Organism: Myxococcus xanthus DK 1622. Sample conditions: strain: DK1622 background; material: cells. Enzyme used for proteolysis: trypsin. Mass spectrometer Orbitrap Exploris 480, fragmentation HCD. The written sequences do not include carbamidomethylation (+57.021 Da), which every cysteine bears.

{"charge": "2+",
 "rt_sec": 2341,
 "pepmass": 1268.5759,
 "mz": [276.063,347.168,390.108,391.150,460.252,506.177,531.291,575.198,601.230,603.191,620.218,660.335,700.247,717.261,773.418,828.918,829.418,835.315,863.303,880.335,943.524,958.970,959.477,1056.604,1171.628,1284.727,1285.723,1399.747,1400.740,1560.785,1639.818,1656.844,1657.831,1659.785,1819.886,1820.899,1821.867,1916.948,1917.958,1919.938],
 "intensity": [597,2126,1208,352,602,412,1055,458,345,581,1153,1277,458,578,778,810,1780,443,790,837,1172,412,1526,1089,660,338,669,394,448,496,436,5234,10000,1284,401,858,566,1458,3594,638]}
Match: MVCDNPYPCDLDLGLIEAIGDR, almost certain, 99%
Molecular formula: C107H170N28O37S3
Calculated monoisotopic mass: 2535.1444 Da
From protein: 4-vinyl reductase 4VR domain-containing protein (MXAN_6755, Q1CXK1)
Protein positions: 138-159
Species: Myxococcus xanthus
Measured neutral mass: 2535.137 Da
Residues whose order the peaks leave open: M1-C3, P8-C9, G14-L15, G20-R22
Identified fragments:
347.168: y3
460.252: y4
531.291: y5
660.335: y6
773.418: y7
943.524: y9
1056.604: y10
1171.628: y11
1284.727: y12
1399.747: y13
1656.844: y15
828.918: y15++
1819.886: y16
1916.948: y17
958.970: y17++
391.150: b3
506.177: b4
620.218: b5
717.261: b6
880.335: b7
1639.818: y15-NH3
603.191: b5-NH3
700.247: b6-NH3
863.303: b7-NH3
276.063: CD internal
390.108: CDN internal
601.230: PCDLD internal
1400.740: y13 13C
1820.899: y16 13C